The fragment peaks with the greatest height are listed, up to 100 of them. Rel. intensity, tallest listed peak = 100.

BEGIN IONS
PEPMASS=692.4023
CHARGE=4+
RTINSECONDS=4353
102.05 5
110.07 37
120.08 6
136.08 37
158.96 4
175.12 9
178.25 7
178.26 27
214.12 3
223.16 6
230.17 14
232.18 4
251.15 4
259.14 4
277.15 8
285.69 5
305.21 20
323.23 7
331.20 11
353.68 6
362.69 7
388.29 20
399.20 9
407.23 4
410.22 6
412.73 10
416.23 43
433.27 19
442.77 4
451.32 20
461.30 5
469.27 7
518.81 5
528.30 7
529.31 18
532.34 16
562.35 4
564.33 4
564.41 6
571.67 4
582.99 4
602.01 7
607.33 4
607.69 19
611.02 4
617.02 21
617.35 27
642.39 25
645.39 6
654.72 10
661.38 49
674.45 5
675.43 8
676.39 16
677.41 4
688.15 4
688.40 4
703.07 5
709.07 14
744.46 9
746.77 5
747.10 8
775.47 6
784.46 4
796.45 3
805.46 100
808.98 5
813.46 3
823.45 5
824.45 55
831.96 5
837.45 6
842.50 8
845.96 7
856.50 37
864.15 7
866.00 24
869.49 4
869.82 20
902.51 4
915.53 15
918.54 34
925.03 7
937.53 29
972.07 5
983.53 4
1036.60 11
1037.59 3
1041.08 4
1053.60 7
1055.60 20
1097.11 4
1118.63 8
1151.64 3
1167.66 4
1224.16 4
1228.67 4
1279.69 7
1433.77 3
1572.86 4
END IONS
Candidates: {"[+304.2071]-QVEYLVNEK[+304.2071]HIYLLPSGR": "almost certain, 99%"}
Molecular formula: C115[13C]14H206N28[15N]4O34
Precursor mass error: +2.7 ppm
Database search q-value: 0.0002
Stretches of unproven order: P15-G17
Identified fragments: 102.05 imm. E, 110.07 imm. H, 136.08 imm. Y, 175.12 y1, 214.12 internal-VN, 223.16 internal-HI-CO, 251.15 internal-HI, 277.15 internal-YL, 305.21 intact tag, 399.20 y4-NH3, 416.23 y4, 433.27 b1, 528.30 y9++, 529.31 y5, 532.34 b2, 562.35 internal-EK[+304.2071], 617.02 b10+++, 617.35 b10+++ 13C, 642.39 y6, 654.72 b11+++, 661.38 b3, 676.39 internal-NEK[+304.2071], 688.15 prec-NH3++++, 688.40 prec-NH3++++ 13C, 709.07 b12+++, 744.46 y10++, 746.77 b13+++, 747.10 b13+++ 13C, 775.47 internal-VNEK[+304.2071], 784.46 b14+++, 796.45 a4, 805.46 y7, 808.98 y11++, 813.46 internal-NEK[+304.2071]H, 824.45 b4, 856.50 b9++, 866.00 y12++, 915.53 y13++, 918.54 y8, 925.03 b10++, 937.53 b5, 972.07 y14++, 1036.60 b6, 1037.59 y9-H2O, 1053.60 y15++, 1055.60 y9, 1167.66 y17++, 1279.69 b8

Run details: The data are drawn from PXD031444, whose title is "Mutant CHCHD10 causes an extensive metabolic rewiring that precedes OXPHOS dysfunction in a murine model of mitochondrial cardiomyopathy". The sample comes from Mus musculus. The sample: material: heart. Digested with trypsin. Data were collected with HCD fragmentation on Orbitrap Fusion Lumos.